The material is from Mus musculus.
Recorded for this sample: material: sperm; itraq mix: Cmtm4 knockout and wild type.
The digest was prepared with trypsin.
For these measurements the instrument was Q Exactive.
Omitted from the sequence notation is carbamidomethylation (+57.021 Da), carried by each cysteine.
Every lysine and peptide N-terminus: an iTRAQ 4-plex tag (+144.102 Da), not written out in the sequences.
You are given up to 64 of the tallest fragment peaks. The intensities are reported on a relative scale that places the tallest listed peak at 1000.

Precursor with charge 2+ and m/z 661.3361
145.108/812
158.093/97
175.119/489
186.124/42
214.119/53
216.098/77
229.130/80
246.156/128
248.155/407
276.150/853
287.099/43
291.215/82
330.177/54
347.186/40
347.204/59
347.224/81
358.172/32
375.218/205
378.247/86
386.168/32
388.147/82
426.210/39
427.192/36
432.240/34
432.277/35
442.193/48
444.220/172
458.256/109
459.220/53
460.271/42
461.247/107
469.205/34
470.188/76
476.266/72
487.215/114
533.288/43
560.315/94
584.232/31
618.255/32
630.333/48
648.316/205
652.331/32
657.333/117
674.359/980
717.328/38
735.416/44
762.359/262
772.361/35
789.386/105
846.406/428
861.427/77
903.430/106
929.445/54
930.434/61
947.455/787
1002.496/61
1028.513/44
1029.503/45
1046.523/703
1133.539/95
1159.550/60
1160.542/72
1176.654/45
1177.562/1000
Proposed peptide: MVTGDNVNTAR, confident
Precursor mass error: -0.1 ppm; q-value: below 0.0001; Precursor neutral mass: 1320.658 Da
Identified fragments: 175.12 = y1+, 246.16 = y2+, 347.20 = y3+, 461.25 = y4+, 560.32 = y5+, 674.36 = y6+, 789.39 = y7+, 846.41 = y8+, 947.46 = y9+, 1046.52 = y10+, 276.15 = b1+, 375.22 = b2+, 476.27 = b3+, 533.29 = b4+, 648.32 = b5+, 762.36 = b6+, 861.43 = b7+, 158.09 = y1-NH3+, 229.13 = y2-NH3+, 330.18 = y3-NH3+, 444.22 = y4-NH3+, 657.33 = y6-NH3+, 772.36 = y7-NH3+, 929.45 = y9-H2O+, 930.43 = y9-NH3+, 1028.51 = y10-H2O+, 1029.50 = y10-NH3+, 458.26 = b3-H2O+, 248.16 = a1+, 347.22 = a2+, 652.33 = prec-H2O++, 186.12 = internal NV-CO, 214.12 = internal NV, 216.10 = internal NT, 287.10 = internal GDN, 386.17 = internal GDNV, 388.15 = internal TGDN, 145.11 = intact tag